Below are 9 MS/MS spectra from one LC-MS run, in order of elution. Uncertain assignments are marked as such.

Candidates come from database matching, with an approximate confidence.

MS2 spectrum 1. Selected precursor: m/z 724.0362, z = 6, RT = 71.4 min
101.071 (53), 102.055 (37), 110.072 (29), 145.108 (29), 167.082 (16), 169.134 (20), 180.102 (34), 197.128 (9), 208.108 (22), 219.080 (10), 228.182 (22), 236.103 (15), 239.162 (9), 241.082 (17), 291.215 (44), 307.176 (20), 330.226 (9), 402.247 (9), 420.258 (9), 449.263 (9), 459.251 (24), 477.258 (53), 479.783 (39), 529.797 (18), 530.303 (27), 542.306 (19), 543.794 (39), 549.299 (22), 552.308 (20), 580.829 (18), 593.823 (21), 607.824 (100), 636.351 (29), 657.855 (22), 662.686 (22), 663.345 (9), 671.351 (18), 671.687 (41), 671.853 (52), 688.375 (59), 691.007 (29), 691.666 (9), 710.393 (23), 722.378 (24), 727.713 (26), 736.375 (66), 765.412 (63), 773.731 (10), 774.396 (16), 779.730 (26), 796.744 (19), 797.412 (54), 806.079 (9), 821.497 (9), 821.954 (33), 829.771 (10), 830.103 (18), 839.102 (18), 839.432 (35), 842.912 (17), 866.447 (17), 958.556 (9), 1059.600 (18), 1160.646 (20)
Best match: (itraq4)-GFQPSRPTAQQEPDGK(itraq4)PASS(ph)PVIM(ox)ASQTTHK(itraq4)EEK(itraq4) as its M+2 isotope
Confidence: fair, 75%
Other candidates: (itraq4)-GFQPSRPTAQQEPDGK(itraq4)PAS(ph)SPVIM(ox)ASQTTHK(itraq4)EEK(itraq4) as its M+2 isotope, speculative, 20%
Localization is not certain.
Protein: Coatomer subunit beta' (Copb2, O55029); Protein positions: 841-874; Neutral mass: 4338.174 Da (M+2 peak)
Assigned peaks (top candidate):
101.071: Imm-Q
102.055: Imm-E
110.072: Imm-H
145.108: intact tag
169.134: int(PV-28)
197.128: int(PV)
219.080: int(M(ox)A)
291.215: y(1)
330.226: int(GK(itraq4))
402.247: y(2)-18
420.258: y(2)
449.263: a(3)
459.251: y(9)^3
477.258: b(3)
479.783: y(5)^2
530.303: y(6)^2
542.306: int(PDGK(itraq4))
543.794: b(9)^2
549.299: y(3)
580.829: y(7)^2
607.824: b(10)^2
636.351: y(8)-17^2
663.345: b(11)-17^2
671.687: b(16)^3
671.853: b(11)^2
688.375: y(9)^2
710.393: int(PDGK(itraq4)PA)
727.713: b(18)^3
736.375: b(12)^2
765.412: y(11)-64^2
797.412: y(11)^2
821.497: y(4)
866.447: y(19)^3
958.556: y(5)
1059.600: y(6)
1160.646: y(7)

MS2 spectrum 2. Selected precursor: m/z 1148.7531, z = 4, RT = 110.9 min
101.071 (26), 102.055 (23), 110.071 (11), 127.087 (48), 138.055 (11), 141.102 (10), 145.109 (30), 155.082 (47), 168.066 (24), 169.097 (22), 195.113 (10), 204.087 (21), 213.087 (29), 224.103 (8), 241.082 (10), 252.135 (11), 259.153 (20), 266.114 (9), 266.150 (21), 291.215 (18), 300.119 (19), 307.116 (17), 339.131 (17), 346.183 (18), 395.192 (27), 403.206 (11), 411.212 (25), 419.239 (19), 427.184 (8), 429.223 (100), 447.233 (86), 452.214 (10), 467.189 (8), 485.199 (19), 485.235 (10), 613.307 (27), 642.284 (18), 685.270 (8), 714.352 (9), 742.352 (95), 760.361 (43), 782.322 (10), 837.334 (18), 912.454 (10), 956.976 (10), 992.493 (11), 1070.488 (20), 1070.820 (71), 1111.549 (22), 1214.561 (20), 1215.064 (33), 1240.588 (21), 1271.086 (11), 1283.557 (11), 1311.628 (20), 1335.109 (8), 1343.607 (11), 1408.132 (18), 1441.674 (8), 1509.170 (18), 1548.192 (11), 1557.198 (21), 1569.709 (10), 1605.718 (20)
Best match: (itraq4)-NSTPSEPDS(ph)GQGPPAEEEEGEEEAAK(itraq4)EEAEAQGVRDHESL as its M+2 isotope
Confidence: fair, 75%
Other candidates: (itraq4)-NSTPS(ph)EPDSGQGPPAEEEEGEEEAAK(itraq4)EEAEAQGVRDHESL as its M+2 isotope, speculative, 10%
Localization is not certain.
Protein: Hepatoma-derived growth factor (Hdgf, P51859); Protein positions: 198-237; Neutral mass: 4590.983 Da (M+2 peak)
Assigned peaks (top candidate):
101.071: Imm-Q
102.055: Imm-E
110.071: Imm-H
127.087: int(GP-28)
141.102: int(PA-28)
145.109: intact tag
155.082: int(GP)
169.097: int(PA)
195.113: int(PP)
213.087: int(PD)
252.135: int(GPP)
259.153: b(1)
266.150: int(PPA)
346.183: b(2)
395.192: int(PPAE)
419.239: a(3)
427.184: int(PAEE)
429.223: b(3)-18
447.233: b(3)
485.235: y(4)
613.307: b(5)-18
685.270: int(PAEEEE)
742.352: b(6)-18
760.361: b(6)
912.454: y(8)
956.976: y(16)^2
992.493: y(17)^2
1070.488: y(28)^3
1070.820: y(28)^3 13C
1111.549: y(10)
1214.561: y(21)^2
1215.064: y(21)^2 13C
1240.588: y(11)
1283.557: b(12)-98
1311.628: y(12)
1335.109: y(23)-17^2
1343.607: y(23)^2
1408.132: y(24)^2
1548.192: y(27)-17^2
1569.709: y(14)

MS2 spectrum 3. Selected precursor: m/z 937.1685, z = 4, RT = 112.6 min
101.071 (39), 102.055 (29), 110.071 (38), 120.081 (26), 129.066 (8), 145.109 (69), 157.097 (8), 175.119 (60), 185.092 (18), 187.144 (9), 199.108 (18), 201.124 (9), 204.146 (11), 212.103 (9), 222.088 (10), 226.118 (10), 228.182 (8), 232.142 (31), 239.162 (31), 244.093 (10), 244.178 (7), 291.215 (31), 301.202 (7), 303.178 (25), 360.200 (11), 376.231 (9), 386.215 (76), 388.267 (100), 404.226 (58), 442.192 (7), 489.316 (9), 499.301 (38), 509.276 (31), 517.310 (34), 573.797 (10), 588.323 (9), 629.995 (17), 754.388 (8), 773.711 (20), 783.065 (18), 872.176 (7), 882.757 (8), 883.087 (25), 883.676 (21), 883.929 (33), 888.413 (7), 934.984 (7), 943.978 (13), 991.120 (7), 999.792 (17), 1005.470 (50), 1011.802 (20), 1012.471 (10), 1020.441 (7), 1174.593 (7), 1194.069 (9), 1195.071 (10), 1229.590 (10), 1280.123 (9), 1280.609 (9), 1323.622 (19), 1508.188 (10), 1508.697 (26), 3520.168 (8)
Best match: (itraq4)-SATLS(ph)STESTAS(ph)GMQDEVRAVGEEQRSEEPK(itraq4) as its M+1 isotope
Confidence: tentative, 50%
Other candidates: (itraq4)-SATLSS(ph)TESTAS(ph)GMQDEVRAVGEEQRSEEPK(itraq4) as its M+1 isotope, speculative, 20%; (itraq4)-SAT(ph)LSSTESTAS(ph)GMQDEVRAVGEEQRSEEPK(itraq4) as its M+1 isotope, speculative, 5%
Localization is not certain.
Neutral mass: 3744.645 Da (M+1 peak)
Assigned peaks (top candidate):
101.071: Imm-Q
102.055: Imm-E
145.109: intact tag
204.146: a(1)
232.142: b(1)
291.215: y(1)
303.178: b(2)
376.231: a(3)
386.215: b(3)-18
388.267: y(2)
404.226: b(3)
489.316: a(4)
499.301: b(4)-18
509.276: y(7)^2
517.310: b(4)
573.797: y(8)^2
934.984: y(15)-18^2
1194.069: y(20)-98^2
1229.590: y(21)-98^2
1280.123: y(22)-98^2
1323.622: y(23)-98^2

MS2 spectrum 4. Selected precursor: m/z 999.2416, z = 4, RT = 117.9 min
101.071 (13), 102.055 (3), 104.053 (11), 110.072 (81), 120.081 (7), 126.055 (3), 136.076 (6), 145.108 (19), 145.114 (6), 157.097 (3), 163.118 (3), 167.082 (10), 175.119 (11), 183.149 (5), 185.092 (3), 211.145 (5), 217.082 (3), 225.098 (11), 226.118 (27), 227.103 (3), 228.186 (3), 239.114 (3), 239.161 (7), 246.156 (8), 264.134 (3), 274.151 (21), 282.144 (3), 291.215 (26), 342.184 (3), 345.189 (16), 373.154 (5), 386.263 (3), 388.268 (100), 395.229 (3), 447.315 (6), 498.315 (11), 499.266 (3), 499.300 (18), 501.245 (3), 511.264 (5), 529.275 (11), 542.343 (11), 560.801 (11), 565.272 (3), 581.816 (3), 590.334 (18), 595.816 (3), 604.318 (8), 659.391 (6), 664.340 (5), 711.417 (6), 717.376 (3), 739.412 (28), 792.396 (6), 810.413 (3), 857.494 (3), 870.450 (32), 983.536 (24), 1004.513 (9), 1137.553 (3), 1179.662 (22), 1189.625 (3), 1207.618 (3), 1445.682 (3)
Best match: (itraq4)-EAPSPLMIHSPQM(ox)PQFQSLTHQS(ph)PPQQNVQPK(itraq4) as its M+2 isotope
Confidence: tentative, 60%
Other candidates: (itraq4)-EAPSPLMIHSPQM(ox)PQFQS(ph)LTHQSPPQQNVQPK(itraq4) as its M+2 isotope, speculative, 15%; (itraq4)-EAPSPLMIHSPQM(ox)PQFQSLT(ph)HQSPPQQNVQPK(itraq4) as its M+2 isotope, speculative, 10%
Localization is not certain.
Protein: Bromodomain-containing protein 4 (Brd4, Q9ESU6); Protein positions: 1064-1095; Neutral mass: 3992.937 Da (M+2 peak)
Assigned peaks (top candidate):
101.071: Imm-Q
102.055: Imm-E
104.053: Imm-M
110.072: Imm-H
120.081: Imm-F
145.108: intact tag
157.097: int(PS-28)
167.082: int(PS-18)
183.149: int(PL-28)
185.092: int(PS)
211.145: int(PL)
225.098: int(HS)
226.118: int(PQ)
239.114: int(TH)
246.156: a(1)
264.134: int(PSP-18)
274.151: b(1)
282.144: int(PSP)
291.215: y(1)
342.184: int(PLM)
345.189: b(2)
373.154: int(PQM(ox))
388.268: y(2)
395.229: int(PSPL)
498.315: y(3)-18
499.300: y(3)-17
501.245: int(PQFQ)
511.264: b(4)-18
529.275: b(4)
560.801: b(9)^2
565.272: int(PPQQN)
581.816: y(9)-17^2
590.334: y(9)^2
604.318: b(10)^2
664.340: int(PPQQNV)
711.417: a(6)
739.412: b(6)
857.494: y(6)
870.450: b(7)
983.536: b(8)
1179.662: y(9)
1189.625: b(10)-18
1207.618: b(10)

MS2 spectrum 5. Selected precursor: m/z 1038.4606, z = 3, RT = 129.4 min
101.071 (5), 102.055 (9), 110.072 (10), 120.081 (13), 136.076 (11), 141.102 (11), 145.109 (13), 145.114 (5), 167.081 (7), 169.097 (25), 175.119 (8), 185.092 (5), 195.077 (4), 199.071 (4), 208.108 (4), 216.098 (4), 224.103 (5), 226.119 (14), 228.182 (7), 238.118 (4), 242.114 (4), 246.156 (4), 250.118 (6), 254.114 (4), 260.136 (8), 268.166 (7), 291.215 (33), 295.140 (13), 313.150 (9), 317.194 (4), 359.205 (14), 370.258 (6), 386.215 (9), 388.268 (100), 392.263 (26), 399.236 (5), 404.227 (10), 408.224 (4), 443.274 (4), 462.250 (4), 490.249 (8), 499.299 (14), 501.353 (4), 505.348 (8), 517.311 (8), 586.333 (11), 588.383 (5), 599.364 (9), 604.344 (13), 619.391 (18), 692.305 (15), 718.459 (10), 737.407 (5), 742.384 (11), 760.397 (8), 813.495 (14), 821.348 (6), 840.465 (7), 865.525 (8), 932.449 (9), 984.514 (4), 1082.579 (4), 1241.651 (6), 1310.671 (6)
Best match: (itraq4)-DVMSDETNNEETES(ph)PSQEFVNITK(itraq4) as its M+2 isotope
Confidence: tentative, 60%
Other candidates: (itraq4)-DVMSDET(ph)NNEETESPSQEFVNITK(itraq4) as its M+2 isotope, speculative, 15%; (itraq4)-DVMSDETNNEETESPS(ph)QEFVNITK(itraq4) as its M+2 isotope, speculative, 15%; (itraq4)-DVMSDETNNEET(ph)ESPSQEFVNITK(itraq4) as its M+2 isotope, speculative, 5%
Localization is not certain.
Protein: Microtubule-associated protein 1B (Map1b, P14873); Protein positions: 1138-1161; Neutral mass: 3112.360 Da (M+2 peak)
Assigned peaks (top candidate):
101.071: Imm-Q
102.055: Imm-E
120.081: Imm-F
145.109: intact tag
260.136: b(1)
291.215: y(1)
295.140: int(PSQ-18)
313.150: int(PSQ)
359.205: b(2)
392.263: y(2)
462.250: a(3)
490.249: b(3)
505.348: y(3)
619.391: y(4)
692.305: b(5)
718.459: y(5)
821.348: b(6)
865.525: y(6)

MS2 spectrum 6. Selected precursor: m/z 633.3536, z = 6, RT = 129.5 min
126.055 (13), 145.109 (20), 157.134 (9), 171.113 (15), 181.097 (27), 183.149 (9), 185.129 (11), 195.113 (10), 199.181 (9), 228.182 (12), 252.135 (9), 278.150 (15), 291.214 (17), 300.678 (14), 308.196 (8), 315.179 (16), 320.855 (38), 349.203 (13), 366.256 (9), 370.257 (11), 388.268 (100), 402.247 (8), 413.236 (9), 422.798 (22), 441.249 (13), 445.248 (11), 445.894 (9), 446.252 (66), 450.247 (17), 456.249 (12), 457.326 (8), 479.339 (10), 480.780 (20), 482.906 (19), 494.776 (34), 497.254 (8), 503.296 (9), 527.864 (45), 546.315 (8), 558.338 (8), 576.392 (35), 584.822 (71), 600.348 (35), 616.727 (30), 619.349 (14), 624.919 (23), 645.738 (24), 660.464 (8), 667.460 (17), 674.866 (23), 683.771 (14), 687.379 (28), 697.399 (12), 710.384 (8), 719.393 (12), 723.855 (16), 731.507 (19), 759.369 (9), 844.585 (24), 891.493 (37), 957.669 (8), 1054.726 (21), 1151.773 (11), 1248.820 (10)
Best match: (itraq4)-AYGNK(itraq4)S(ph)PPTPTALLS(ph)PTK(itraq4)EPPPLLAK(itraq4)PK(itraq4) as its M+1 isotope
Confidence: tentative, 40%
Other candidates: (itraq4)-AYGNK(itraq4)S(ph)PPT(ph)PTALLSPTK(itraq4)EPPPLLAK(itraq4)PK(itraq4) as its M+1 isotope, speculative, 35%; (itraq4)-AYGNK(itraq4)S(ph)PPTPT(ph)ALLSPTK(itraq4)EPPPLLAK(itraq4)PK(itraq4) as its M+1 isotope, speculative, 10%; (itraq4)-AYGNK(itraq4)S(ph)PPTPTALLSPT(ph)K(itraq4)EPPPLLAK(itraq4)PK(itraq4) as its M+1 isotope, speculative, 5%
Localization is not certain.
Protein: Palladin (Palld, Q9ET54); Protein positions: 634-661; Neutral mass: 3794.078 Da (M+1 peak)
Assigned peaks (top candidate):
145.109: intact tag
157.134: int(AL-28)
185.129: int(AL)
195.113: int(PP)
291.214: y(1)
308.196: int(PPL)
366.256: y(4)^2
370.257: y(2)-18
388.268: y(2)
402.247: int(K(itraq4)E)
422.798: y(5)^2
446.252: b(6)-98^2
457.326: int(LAK(itraq4))
479.339: y(6)^2
494.776: b(7)-98^2
503.296: int(TK(itraq4)E)
527.864: y(7)^2
576.392: y(8)^2
600.348: int(PTK(itraq4)E)
616.727: y(13)^3
624.919: y(9)^2
660.464: y(3)
667.460: int(PLLAK(itraq4))
697.399: int(PTK(itraq4)EP)
731.507: y(4)
844.585: y(5)
891.493: b(6)-98
957.669: y(6)
1054.726: y(7)
1151.773: y(8)
1248.820: y(9)

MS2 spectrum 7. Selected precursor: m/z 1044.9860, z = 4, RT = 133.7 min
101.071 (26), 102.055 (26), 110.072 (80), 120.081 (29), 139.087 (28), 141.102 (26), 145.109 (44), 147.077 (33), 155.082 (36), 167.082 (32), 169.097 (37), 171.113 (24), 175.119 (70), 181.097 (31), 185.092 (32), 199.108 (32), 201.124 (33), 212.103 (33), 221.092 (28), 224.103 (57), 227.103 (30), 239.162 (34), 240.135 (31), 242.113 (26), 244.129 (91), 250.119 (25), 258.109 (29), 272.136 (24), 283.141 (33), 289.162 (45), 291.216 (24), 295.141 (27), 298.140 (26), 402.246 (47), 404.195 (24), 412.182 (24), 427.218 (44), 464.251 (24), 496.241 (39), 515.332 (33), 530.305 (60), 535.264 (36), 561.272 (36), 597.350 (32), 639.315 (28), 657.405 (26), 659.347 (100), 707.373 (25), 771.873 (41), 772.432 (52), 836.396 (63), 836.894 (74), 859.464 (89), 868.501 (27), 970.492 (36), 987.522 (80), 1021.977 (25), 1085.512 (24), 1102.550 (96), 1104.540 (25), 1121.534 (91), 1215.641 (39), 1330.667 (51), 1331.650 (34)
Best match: (itraq4)-FQDDRVT(ph)N(deam)GVHQEPNTGSSPGSPTLDIDQSIEQLNR
Confidence: speculative, 35%
Other candidates: (itraq4)-FQDDRVTNGVHQEPNTGSS(ph)PGSPTLDIDQSIEQLNR as its M+1 isotope, speculative, 15%; (itraq4)-FQDDRVTNGVHQEPNTGSSPGS(ph)PTLDIDQSIEQLNR as its M+1 isotope, speculative, 10%; (itraq4)-FQDDRVT(ph)NGVHQEPNTGSSPGSPTLDIDQSIEQLNR as its M+1 isotope, speculative, 5%
Neutral mass: 4175.915 Da
Assigned peaks (top candidate):
101.071: Imm-Q
102.055: Imm-E
110.072: Imm-H
120.081: Imm-F
145.109: intact tag
175.119: y(1)
224.103: int(SPG-18)
242.113: int(SPG)
272.136: y(2)-17
289.162: y(2)
402.246: y(3)
427.218: int(PTLD)
530.305: y(4)
535.264: b(3)
659.347: y(5)
772.432: y(6)
859.464: y(7)
970.492: y(8)-17
987.522: y(8)
1102.550: y(9)
1215.641: y(10)
1330.667: y(11)

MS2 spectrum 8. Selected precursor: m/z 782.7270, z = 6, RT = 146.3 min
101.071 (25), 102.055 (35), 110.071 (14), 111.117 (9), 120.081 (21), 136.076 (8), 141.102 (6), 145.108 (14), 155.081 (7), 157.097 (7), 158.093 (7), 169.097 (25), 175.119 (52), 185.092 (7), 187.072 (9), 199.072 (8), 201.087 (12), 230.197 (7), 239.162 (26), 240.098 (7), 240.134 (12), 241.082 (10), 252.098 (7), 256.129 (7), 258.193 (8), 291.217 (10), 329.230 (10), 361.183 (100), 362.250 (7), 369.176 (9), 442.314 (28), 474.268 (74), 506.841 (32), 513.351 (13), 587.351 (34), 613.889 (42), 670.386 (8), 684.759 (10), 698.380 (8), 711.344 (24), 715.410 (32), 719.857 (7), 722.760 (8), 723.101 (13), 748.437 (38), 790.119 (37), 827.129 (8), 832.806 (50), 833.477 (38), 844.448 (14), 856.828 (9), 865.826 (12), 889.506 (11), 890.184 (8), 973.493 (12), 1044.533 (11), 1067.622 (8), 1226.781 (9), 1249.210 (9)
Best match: (itraq4)-IALALNK(itraq4)VDGPDVALK(itraq4)DSDQVAQSDGEES(ph)PAAEEQLLGER as its M+1 isotope
Confidence: fair, 80%
Other candidates: (itraq4)-IALALNK(itraq4)VDGPDVALK(itraq4)DSDQVAQS(ph)DGEESPAAEEQLLGER as its M+1 isotope, speculative, 10%; (itraq4)-IALALNK(itraq4)VDGPDVALK(itraq4)DS(ph)DQVAQSDGEESPAAEEQLLGER as its M+1 isotope, speculative, 5%
Localization is not certain.
Protein: Protein transport protein Sec31A (Sec31a, Q3UPL0); Protein positions: 503-542; Neutral mass: 4690.318 Da (M+1 peak)
Assigned peaks (top candidate):
101.071: Imm-Q
102.055: Imm-E
141.102: int(PA-28)
145.108: intact tag
155.081: int(GP)
158.093: y(1)-17
169.097: int(PA)
175.119: y(1)
187.072: int(GE)
201.087: int(AE)
230.197: a(1)
240.134: int(PAA)
258.193: b(1)
329.230: b(2)
361.183: y(3)
369.176: int(VDGP)
442.314: b(3)
474.268: y(4)
506.841: b(7)^2
513.351: b(4)
587.351: y(5)
613.889: b(9)^2
698.380: y(6)-17
715.410: y(6)
722.760: b(17)^3
723.101: b(17)^3 13C
748.437: b(12)^2
790.119: b(19)^3
832.806: b(20)^3
844.448: y(7)
865.826: b(21)^3
889.506: b(22)^3
973.493: y(8)
1044.533: y(9)

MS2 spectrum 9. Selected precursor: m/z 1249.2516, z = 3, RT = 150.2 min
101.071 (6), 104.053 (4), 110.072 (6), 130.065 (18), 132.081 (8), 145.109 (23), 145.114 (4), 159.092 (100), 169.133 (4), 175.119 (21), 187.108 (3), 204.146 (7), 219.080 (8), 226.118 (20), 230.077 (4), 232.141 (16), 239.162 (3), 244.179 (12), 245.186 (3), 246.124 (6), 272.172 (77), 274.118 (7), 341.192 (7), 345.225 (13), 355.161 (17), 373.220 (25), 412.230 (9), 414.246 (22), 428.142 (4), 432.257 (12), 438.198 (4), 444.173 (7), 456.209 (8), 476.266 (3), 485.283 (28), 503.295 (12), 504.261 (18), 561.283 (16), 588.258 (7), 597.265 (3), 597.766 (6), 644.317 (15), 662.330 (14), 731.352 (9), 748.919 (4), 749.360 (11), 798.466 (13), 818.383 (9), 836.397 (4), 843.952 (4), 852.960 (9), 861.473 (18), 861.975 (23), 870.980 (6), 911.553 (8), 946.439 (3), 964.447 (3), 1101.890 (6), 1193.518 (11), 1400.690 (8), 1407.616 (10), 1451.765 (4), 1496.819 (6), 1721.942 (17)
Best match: (itraq4)-VEMGTSSQNDVDMSWIPQETLNQINK(itraq4)AS(ph)PR as its M+2 isotope
Confidence: firm, 98%
Other candidates: none close
Molecular formula: C149[13C]6H252N43[15N]2O56PS2; Share of listed intensity explained: 74%; Cleavages seen: 12 of 29; Protein: Translocon-associated protein subunit alpha (Ssr1, Q9CY50); Protein positions: 241-270; Neutral mass: 3744.733 Da (M+2 peak); Residues whose order the peaks leave open: N9-D10, V11-D12, M13-S28
Assigned peaks:
101.071: Imm-Q
104.053: Imm-M
145.109: intact tag
159.092: Imm-W
175.119: y(1)
219.080: int(MS)
226.118: int(PQ)
230.077: int(ND)
244.179: b(1)
246.124: int(SW-28)
272.172: y(2)
274.118: int(SW)
341.192: y(3)-98
345.225: a(2)
355.161: int(PQE)
373.220: b(2)
412.230: y(4)-98
444.173: int(NDVD)
456.209: int(PQET)
476.266: a(3)
504.261: b(3)
561.283: b(4)
644.317: b(5)-18
662.330: b(5)
731.352: b(6)-18
748.919: y(12)-98^2
749.360: b(6)
798.466: y(6)-98
818.383: b(7)-18
836.397: b(7)
861.473: y(14)-98^2
861.975: y(14)-98^2 13C
911.553: y(7)-98
946.439: b(8)-18
964.447: b(8)
1193.518: b(10)
1407.616: b(12)
1496.819: y(12)-98
1721.942: y(14)-98

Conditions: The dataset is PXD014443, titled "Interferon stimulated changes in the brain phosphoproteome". Source organism: Mus musculus. Experimental condition: material: primary astrocytes; extract: singly phosphorylated peptides; fraction: 2. The peptides result from digestion with trypsin. The instrument in this experiment was Q Exactive.